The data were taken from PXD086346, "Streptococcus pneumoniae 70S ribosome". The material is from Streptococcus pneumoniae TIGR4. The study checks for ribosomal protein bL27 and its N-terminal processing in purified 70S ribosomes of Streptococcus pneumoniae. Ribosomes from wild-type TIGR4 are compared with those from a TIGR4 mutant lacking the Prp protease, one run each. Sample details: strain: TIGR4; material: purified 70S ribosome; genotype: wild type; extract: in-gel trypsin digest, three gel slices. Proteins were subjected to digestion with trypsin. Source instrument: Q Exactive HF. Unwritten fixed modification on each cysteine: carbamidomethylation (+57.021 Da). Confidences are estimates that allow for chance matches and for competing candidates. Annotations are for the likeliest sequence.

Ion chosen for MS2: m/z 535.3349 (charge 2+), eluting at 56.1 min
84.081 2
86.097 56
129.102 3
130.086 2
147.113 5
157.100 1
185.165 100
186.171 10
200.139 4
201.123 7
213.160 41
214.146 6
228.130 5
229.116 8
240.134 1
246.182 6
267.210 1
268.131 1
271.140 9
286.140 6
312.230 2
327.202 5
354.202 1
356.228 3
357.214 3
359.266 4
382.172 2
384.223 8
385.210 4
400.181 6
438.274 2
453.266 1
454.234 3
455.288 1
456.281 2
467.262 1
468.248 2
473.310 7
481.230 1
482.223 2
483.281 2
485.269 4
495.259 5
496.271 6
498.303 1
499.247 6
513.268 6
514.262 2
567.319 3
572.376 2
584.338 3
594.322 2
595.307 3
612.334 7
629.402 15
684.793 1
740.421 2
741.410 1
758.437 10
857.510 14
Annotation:
m/z 147.113: y1
m/z 246.182: y2
m/z 359.266: y3
m/z 473.310: y4
m/z 572.376: y5
m/z 629.402: y6
m/z 758.437: y7
m/z 857.510: y8
m/z 213.160: b2
m/z 312.230: b3
m/z 129.102: y1-H2O
m/z 130.086: y1-NH3
m/z 456.281: y4-NH3
m/z 740.421: y7-H2O
m/z 741.410: y7-NH3
m/z 185.165: a2
m/z 201.123: int. VE-CO
m/z 229.116: int. VE
m/z 268.131: int. VEG-H2O
m/z 271.140: int. GVN
m/z 286.140: int. VEG
m/z 327.202: int. VNI
m/z 384.223: int. GVNI
m/z 385.210: int. VEGV
m/z 400.181: int. EGVN
m/z 84.081: immonium K-NH3
m/z 86.097: immonium L/I
m/z 186.171: a2 isotope
Suggested sequence: VIVEGVNIVK [near certain]
Formula: C49H88N12O14
Theoretical neutral mass: 1068.6543 Da
Precursor mass error: +0.9 ppm
Intensity explained: 79%
Bonds covered: 8 of 9
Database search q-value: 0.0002
Species: Streptococcus pneumoniae
Measured neutral mass: 1068.655 Da
Order taken from the database: V1-I2